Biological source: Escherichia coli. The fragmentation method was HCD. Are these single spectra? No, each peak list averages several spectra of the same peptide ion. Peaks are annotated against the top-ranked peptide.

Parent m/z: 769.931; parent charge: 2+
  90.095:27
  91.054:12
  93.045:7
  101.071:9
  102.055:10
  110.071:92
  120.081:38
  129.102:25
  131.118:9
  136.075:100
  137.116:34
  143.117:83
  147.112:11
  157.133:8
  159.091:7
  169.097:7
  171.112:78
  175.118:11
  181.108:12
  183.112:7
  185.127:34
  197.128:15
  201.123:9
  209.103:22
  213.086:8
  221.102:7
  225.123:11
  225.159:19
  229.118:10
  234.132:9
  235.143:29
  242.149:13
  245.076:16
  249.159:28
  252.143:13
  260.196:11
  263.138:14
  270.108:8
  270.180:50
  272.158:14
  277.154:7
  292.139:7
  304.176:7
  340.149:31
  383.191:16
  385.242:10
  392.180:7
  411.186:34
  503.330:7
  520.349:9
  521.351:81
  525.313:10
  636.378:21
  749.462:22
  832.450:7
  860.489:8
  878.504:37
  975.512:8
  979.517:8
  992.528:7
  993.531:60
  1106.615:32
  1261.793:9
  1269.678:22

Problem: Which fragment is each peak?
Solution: 185.127 (y1 +R(+10.01)); 272.158 (y2 +S); 385.242 (y3 +I); 521.351 (y4 +K(+8.01)); 636.378 (y5 +D); 749.462 (y6 +I); 878.504 (y7 +E); 993.531 (y8 +D); 1106.615 (y9 +I); 1269.678 (y10 +Y); 171.112 (b2 +GI); 270.180 (b3 +V); 860.489 (y7-18); 975.512 (y8-18); 143.117 (a2); 183.112 (int(IS-18)); 201.123 (int(IS)); 229.118 (int(ID)); 235.143 (int(VY-28)); 245.076 (int(DE)); 249.159 (int(YI-28)); 252.143 (int(DK(+8.01))); 263.138 (int(VY)); 277.154 (int(YI)); 392.180 (int(YID)); 102.055 (E immonium); 136.075 (Y immonium)

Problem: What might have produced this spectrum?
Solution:
1. GIVYIDEIDK(+8.01)ISR(+10.01) (confidence 0.99)

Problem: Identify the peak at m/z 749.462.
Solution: m/z 749.462 represents y6, namely the last 6 residues (IDKISR), charge 1+.

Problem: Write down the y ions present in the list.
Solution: y1, y2, y3, y4, y5, y6, y7, y8, y9 and y10.